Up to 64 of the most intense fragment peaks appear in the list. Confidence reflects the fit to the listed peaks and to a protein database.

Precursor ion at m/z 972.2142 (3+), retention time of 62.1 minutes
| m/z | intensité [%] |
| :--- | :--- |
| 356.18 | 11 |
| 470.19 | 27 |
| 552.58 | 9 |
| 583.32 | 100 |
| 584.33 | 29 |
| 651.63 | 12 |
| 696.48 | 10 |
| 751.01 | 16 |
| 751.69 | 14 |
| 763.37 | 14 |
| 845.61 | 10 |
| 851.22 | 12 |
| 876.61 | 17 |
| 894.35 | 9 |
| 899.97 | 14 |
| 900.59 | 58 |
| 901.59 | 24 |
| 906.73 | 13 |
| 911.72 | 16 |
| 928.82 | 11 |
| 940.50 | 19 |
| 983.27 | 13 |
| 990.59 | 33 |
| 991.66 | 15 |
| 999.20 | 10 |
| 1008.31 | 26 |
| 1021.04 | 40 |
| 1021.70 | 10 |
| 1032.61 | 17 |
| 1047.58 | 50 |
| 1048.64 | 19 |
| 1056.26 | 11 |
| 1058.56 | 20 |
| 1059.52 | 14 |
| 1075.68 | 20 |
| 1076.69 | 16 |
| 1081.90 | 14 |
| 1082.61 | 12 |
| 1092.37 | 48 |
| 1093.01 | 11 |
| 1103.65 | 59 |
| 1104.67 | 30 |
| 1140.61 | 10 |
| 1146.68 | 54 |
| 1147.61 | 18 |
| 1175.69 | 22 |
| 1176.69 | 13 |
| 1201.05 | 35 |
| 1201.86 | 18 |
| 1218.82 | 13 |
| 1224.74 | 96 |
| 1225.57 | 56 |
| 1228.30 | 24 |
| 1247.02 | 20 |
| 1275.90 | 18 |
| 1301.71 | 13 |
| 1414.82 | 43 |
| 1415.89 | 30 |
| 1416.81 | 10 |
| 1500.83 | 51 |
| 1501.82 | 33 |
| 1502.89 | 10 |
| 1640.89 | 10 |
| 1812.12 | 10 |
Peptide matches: {"LRTSSFALNLPTLPEVKFPEVDVLTK": "99%"}
PTMs: none | Molecular formula: C135H220N32O39 | Error: -0.3 ppm | Intensity explained: 44% | Cleavages seen: 11 of 25 | Protein: Apolipoprotein B-100 (APOB, P04114) | Location: 3774-3799 | Taxon: Homo sapiens | Order not shown by the fragments: L1-A7, P11-T12, P14-E15, P19-D22, V23-K26
Peaks accounted for: 1103.65 b10 | 900.59 y8 | 1500.83 y13 | 1047.58 y9 | 1414.82 b13 | 990.59 b9 | 1501.82 y13 iso1 | 1104.67 b10 iso1 | 1415.89 b13 iso1 | 1008.31 b18^2+ | 1228.30 b22^2+ | 901.59 y8 iso1 | 1175.69 y10 | 1075.68 a10 | 1048.64 y9 iso1 | 876.61 b8 | 751.01 y13^2+ | 991.66 b9 iso1 | 763.37 b7 | 1301.71 b12 | 1176.69 y10 iso1 | 906.73 y16^2+ | 651.63 b12^2+ | 999.20 b18-H2O^2+ | 1812.12 y16 | 1640.89 b15 | 552.58 b10^2+

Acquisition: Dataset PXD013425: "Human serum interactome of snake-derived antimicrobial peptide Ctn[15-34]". organism=Homo sapiens. Digestion of the proteins employed trypsin. Mass spectrometer LTQ Orbitrap Velos, fragmentation CID. Fragment m/z values are accurate only to about 0.5.